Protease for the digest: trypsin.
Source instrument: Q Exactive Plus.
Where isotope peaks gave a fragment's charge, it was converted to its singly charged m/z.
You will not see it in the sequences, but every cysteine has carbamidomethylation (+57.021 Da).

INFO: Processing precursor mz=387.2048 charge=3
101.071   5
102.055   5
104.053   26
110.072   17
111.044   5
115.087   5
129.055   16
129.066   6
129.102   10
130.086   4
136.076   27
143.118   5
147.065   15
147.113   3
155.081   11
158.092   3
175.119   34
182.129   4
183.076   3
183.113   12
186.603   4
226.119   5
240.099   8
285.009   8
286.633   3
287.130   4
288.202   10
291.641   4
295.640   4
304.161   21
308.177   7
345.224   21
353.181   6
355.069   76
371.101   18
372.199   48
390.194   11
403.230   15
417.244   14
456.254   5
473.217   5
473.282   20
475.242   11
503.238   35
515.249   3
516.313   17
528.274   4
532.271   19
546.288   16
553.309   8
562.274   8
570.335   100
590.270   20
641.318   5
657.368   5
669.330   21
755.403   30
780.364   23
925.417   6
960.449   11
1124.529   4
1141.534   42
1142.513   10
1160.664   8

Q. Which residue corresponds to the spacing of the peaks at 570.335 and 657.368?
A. The step is 87.033; serine (S) has residue mass 87.032 and matches it.

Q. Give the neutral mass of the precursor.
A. Taking the proton mass 1.00728 off the m/z and then multiplying by 3 gives 1158.593 Da.

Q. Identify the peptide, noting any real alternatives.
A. RSQMSPQGLR, probability 99%

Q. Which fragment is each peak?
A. immonium Q (101.071) | immonium M (104.053) | y_1-NH3 (158.092) | y_1 (175.119) | b_3++ (186.603) | b_5-H2O++ (286.633) | y_2 (288.202) | b_5++ (295.640) | y_3 (345.224) | b_3 (372.199) | y_4-NH3 (456.254) | y_4 (473.282) | a_4 (475.242) | b_4 (503.238) | y_5-NH3 (553.309) | a_5 (562.274) | y_5 (570.335) | b_5 (590.270) | y_6 (657.368)

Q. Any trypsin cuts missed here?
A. Yes, 1: after R1.

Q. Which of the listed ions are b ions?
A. b3, b4 and b5.